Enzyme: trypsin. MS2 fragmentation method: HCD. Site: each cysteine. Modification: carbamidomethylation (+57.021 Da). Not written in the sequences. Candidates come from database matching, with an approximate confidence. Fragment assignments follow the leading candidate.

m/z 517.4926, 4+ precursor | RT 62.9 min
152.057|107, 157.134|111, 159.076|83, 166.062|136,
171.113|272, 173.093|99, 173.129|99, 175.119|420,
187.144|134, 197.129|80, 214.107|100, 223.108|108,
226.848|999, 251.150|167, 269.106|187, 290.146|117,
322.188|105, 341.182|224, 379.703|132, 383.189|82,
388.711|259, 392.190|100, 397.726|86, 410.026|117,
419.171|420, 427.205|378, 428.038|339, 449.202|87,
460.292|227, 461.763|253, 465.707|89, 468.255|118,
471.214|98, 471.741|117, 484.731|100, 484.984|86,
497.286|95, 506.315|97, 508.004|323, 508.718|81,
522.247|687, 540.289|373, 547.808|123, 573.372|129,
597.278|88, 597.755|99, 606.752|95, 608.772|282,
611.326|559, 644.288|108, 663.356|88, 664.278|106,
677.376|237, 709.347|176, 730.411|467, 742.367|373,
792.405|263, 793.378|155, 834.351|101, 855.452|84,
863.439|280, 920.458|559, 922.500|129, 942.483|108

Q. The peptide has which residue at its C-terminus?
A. Arginine, symbol R.

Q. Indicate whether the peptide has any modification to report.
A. None.

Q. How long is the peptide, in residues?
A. Peptide length = 17 residues.

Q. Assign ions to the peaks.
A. {"175.119": "y1", "290.146": "y2", "427.205": "y3", "214.107": "y3(2+)", "540.289": "y4", "611.326": "y5", "742.367": "y6", "855.452": "y7", "942.483": "y8", "471.741": "y8(2+)", "484.731": "y16(4+)", "269.106": "b2", "606.752": "b10(2+)", "322.188": "ALH internal", "484.984": "y16(4+) 13C"}

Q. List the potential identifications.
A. MHDKYSYEASLMALHDR
Chance of being right: 99%